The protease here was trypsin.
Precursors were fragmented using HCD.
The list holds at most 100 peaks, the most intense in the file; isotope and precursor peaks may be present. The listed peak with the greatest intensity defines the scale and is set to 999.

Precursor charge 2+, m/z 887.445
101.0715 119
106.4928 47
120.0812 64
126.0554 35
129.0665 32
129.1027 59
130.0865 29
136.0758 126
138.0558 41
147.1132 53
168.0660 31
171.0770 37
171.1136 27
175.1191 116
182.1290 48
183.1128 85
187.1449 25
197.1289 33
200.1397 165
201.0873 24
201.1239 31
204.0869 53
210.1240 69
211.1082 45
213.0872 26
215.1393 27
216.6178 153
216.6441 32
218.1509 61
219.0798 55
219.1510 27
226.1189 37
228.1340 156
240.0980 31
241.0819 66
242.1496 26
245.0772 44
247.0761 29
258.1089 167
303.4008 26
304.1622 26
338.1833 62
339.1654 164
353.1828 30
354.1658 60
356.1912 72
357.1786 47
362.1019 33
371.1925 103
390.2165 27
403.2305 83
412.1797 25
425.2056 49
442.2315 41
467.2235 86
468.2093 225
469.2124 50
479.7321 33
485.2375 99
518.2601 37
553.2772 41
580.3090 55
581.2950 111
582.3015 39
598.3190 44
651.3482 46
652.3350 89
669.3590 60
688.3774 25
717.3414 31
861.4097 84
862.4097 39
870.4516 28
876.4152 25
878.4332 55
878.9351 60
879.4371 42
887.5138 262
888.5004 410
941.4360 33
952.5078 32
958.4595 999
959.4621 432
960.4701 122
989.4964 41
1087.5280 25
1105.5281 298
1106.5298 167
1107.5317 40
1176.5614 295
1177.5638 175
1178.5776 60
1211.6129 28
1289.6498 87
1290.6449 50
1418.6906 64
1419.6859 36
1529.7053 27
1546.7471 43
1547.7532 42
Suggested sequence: QVQELAFPGSAQDVER (confidence 99%)
Monoisotopic mass: 1772.8693 Da
Cleavages seen: 11 of 15
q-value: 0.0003
Annotated peaks: 101.07 is a1; 120.08 is Imm-F; 175.12 is y1; 200.14 is a2; 210.12 is b2-H2O; 211.11 is b2-NH3; 228.13 is b2; 240.10 is int(QE-H2O); 258.11 is int(QE); 304.16 is y2; 338.18 is b3-H2O; 339.17 is b3-NH3; 353.18 is int(QEL-H2O); 356.19 is b3; 357.18 is int(VQE); 371.19 is int(QEL); 403.23 is y3; 442.23 is int(QELA); 467.22 is b4-H2O; 468.21 is b4-NH3; 469.21 is b4-NH3 isotope; 479.73 is y9++; 485.24 is b4; 518.26 is y4; 580.31 is b5-H2O; 581.30 is b5-NH3; 582.30 is b5-NH3 isotope; 598.32 is b5; 651.35 is b6-H2O; 652.34 is b6-NH3; 669.36 is b6; 861.41 is y8; 862.41 is y8 isotope; 878.43 is p-H2O++; 878.94 is p-H2O++ isotope; 879.44 is p-H2O++ 2nd isotope; 941.44 is y9-NH3; 958.46 is y9; 959.46 is y9 isotope; 960.47 is y9 2nd isotope; 1087.53 is y10-H2O; 1105.53 is y10; 1106.53 is y10 isotope; 1107.53 is y10 2nd isotope; 1176.56 is y11; 1177.56 is y11 isotope; 1289.65 is y12; 1290.64 is y12 isotope; 1418.69 is y13; 1419.69 is y13 isotope; 1529.71 is y14-NH3; 1546.75 is y14; 1547.75 is y14 isotope